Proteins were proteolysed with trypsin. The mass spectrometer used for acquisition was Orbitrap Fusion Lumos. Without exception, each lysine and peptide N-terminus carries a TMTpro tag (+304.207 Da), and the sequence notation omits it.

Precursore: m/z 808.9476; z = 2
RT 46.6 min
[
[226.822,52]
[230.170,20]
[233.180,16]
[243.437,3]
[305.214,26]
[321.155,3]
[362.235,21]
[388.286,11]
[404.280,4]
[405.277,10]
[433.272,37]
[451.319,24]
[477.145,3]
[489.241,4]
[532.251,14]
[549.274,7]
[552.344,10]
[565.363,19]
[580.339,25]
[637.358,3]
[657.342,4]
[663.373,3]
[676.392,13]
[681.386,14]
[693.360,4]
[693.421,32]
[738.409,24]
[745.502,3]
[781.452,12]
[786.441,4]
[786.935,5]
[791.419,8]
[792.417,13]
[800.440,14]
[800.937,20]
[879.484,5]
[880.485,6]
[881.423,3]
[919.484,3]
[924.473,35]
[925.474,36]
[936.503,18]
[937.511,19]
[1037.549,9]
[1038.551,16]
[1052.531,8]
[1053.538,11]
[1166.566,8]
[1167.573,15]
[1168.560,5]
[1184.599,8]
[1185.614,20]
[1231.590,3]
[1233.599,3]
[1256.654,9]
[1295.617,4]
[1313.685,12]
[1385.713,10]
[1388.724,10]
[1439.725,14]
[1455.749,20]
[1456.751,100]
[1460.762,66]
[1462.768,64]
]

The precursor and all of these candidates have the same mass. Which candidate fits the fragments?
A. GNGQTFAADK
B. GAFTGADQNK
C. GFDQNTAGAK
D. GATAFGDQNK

Option B. The matched b and y ions number 3 for A, 14 for B, 3 for C and 8 for D.

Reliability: 0.99
Peaks accounted for:
451.319 → y1
565.363 → y2
693.421 → y3
879.484 → y5
936.503 → y6
1037.549 → y7
362.235 → b1
433.272 → b2
580.339 → b3
681.386 → b4
738.409 → b5
924.473 → b7
1052.531 → b8
1166.566 → b9
676.392 → y3-NH3
791.419 → y4-NH3
919.484 → y6-NH3
663.373 → b4-H2O
405.277 → a2
552.344 → a3
800.440 → prec-NH3²⁺
305.214 → intact tag
800.937 → prec-NH3²⁺+i
925.474 → b7+i
937.511 → y6+i